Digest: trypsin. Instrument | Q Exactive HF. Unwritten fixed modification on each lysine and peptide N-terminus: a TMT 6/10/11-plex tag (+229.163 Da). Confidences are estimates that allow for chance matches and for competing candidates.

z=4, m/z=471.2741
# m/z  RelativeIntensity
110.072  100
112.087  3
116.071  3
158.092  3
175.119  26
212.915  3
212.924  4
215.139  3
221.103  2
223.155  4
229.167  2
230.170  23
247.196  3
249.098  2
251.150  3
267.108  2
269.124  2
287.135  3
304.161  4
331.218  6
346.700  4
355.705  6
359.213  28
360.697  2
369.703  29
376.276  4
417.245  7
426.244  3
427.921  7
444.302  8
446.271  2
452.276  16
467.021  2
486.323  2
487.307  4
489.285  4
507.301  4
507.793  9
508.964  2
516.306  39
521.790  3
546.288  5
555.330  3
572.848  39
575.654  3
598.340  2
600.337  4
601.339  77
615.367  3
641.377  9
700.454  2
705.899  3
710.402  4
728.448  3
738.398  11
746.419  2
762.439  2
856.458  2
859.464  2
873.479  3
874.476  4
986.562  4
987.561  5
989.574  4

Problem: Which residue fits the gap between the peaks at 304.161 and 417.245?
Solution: Gap 113.084: leucine or isoleucine (L/I), residue mass 113.084.

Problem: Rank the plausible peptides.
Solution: EIEHLQKEIER (firm, 99%)

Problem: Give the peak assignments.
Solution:
immonium H 110.072
immonium R-NH3 112.087
y(1)-NH3 158.092
y(1) 175.119
internal HL-CO 223.155
whole tag 230.170
internal EH-H2O 249.098
internal HL 251.150
internal EH 267.108
y(2)-NH3 287.135
y(2) 304.161
a(1) 331.218
b(1) 359.213
b(4)-H2O 2+ 360.697
b(4) 2+ 369.703
y(3) 417.245
b(5) 2+ 426.244
y(8) 3+ 427.921
a(2) 444.302
b(7) 3+ 446.271
y(5) 2+ 452.276
precursor-NH3 4+ 467.021
internal QK 486.323
internal KE 487.307
b(8) 3+ 489.285
y(6)-H2O 2+ 507.301
y(6)-NH3 2+ 507.793
y(6) 2+ 516.306
y(4) 546.288
y(7) 2+ 572.848
b(3) 601.339
internal QKE 615.367
y(8) 2+ 641.377
y(9) 2+ 705.899
a(4) 710.402
internal LQKE 728.448
b(4) 738.398
y(10) 2+ 762.439

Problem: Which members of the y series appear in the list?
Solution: y1, y2, y3, y4, y5, y6, y7, y8, y9 and y10.

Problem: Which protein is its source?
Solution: ATPase inhibitor, mitochondrial (ATP5IF1, F6ZXT0), residues 84 to 94.

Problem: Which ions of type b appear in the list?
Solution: b1, b3, b4, b5, b7 and b8.

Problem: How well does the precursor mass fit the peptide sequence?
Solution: From the calculated m/z, 471.2754, an error of -2.8 ppm follows.